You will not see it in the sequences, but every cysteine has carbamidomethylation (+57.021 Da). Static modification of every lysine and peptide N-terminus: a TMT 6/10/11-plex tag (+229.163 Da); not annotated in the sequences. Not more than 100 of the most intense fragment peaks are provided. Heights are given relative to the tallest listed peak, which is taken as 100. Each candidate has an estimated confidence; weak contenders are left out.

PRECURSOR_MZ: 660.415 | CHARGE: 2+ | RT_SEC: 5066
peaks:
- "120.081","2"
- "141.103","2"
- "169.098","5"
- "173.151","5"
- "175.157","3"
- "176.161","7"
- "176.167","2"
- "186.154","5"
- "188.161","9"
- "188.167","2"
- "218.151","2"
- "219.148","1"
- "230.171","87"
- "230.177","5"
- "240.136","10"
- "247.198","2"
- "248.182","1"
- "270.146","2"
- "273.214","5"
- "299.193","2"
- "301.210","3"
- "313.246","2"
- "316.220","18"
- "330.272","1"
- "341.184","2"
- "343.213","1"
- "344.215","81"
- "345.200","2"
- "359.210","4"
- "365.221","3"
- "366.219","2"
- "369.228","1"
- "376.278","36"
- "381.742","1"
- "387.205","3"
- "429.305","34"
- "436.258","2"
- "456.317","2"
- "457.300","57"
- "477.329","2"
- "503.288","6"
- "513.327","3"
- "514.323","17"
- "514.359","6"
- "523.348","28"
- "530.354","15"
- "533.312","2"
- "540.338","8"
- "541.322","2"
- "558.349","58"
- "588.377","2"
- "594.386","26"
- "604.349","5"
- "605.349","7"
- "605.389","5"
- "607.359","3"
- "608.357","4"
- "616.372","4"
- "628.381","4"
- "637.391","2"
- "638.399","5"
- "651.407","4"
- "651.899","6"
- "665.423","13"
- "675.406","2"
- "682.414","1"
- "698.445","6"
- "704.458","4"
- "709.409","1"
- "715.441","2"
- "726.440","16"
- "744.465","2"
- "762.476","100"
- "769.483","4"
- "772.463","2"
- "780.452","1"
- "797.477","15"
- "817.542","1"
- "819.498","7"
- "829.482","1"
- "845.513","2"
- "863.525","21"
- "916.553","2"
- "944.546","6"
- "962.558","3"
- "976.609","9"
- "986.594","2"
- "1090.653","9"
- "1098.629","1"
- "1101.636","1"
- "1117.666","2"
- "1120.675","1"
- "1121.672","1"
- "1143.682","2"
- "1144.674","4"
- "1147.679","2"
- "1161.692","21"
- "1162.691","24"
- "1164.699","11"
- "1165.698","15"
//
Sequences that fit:
1. NLTPAAFK (prob. 0.99)
Modified residues: only the fixed ones
Monoisotopic mass: 1318.8015 Da
Backbone bonds with an ion: 7 of 7
Protein's organism: Desulfitobacterium hafniense
Observed mass: 1318.815 Da
Order not shown by the fragments: none
Matched peaks: y5 = 762.48; tag ion = 230.17; b1 = 344.22; b3 = 558.35; b2 = 457.30; y1 = 376.28; a2 = 429.31; y2 = 523.35; y3 = 594.39; y6 = 863.53; a1 = 316.22; b5 = 726.44; a3 = 530.35; b6 = 797.48; y4 = 665.42; int PAA = 240.14; y7 = 976.61; b3-H2O = 540.34; parent-NH3++ = 651.90; b7 = 944.55; a5 = 698.45; int PA = 169.10; parent-H2O++ = 651.41; a6 = 769.48; int PAAF = 387.21; int TPA = 270.15; int PA-CO = 141.10; a7 = 916.55; imm. F = 120.08; int TPAA = 341.18; b3-NH3 = 541.32; b4-H2O = 637.39; y6-H2O = 845.51; b6-NH3 = 780.45; b5-NH3 = 709.41; y5++ = 381.74

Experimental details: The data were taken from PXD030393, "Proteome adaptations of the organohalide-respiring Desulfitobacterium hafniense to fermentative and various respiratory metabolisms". Biological source: Desulfitobacterium hafniense DCB-2. Experimental condition: strain: DCB-2; material: cells; extract: OFF-Gel peptide fraction; fraction: 12. Protease: trypsin. The measurements used Orbitrap Fusion Lumos as the mass spectrometer and HCD for fragmentation.